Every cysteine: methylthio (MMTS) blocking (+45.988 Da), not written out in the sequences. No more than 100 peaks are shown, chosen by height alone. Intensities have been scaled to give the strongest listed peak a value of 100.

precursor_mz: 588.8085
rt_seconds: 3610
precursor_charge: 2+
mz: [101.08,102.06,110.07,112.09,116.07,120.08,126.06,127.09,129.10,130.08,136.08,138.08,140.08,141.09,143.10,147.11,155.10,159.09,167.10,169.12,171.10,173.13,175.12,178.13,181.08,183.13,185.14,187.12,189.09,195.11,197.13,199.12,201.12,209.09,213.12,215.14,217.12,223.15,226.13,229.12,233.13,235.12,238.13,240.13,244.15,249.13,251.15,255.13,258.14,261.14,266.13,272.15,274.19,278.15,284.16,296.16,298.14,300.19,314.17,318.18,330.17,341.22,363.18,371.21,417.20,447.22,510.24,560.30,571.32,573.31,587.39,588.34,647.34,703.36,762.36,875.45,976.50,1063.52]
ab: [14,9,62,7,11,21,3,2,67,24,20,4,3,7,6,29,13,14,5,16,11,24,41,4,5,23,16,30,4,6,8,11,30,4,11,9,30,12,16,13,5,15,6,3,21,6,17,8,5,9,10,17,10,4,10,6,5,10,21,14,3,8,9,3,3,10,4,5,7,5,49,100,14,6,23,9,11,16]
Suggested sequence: ISTLDSIEGNK
Estimated confidence: confident, 99%
Calculated mass: 1175.6034 Da
Precursor error: -0.8 ppm
Explained intensity: 15%
Measured neutral mass: 1175.602 Da
Order taken from the database: G9-N10
Annotated peaks:
m/z 147.11: y1
m/z 318.18: y3
m/z 447.22: y4
m/z 560.30: y5
m/z 647.34: y6
m/z 762.36: y7
m/z 875.45: y8
m/z 976.50: y9
m/z 1063.52: y10
m/z 201.12: b2
m/z 284.16: b3-H2O

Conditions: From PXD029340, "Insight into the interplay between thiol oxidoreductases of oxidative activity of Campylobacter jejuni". Derived from Campylobacter jejuni subsp. jejuni 81116. The study characterises the oxidative Dsb disulfide-bond system of Campylobacter jejuni, combining structural and biochemical work on two monomeric DsbA proteins. Comparative proteomics of periplasmic extracts compared wild-type cells with a double mutant lacking DsbA1 and C8J_1298, with three biological replicates each, to identify Dsb substrates. Recorded for this sample: strain: 81116; genome: CP000814; material: cells; extract: periplasmic proteins (osmotic shock, TCA precipitation); medium: BHI with 5% fetal bovine serum; time: 16-18 h; setting: microaerobic, 37 °C. Digestion enzyme: trypsin. The measurements were made on Q Exactive.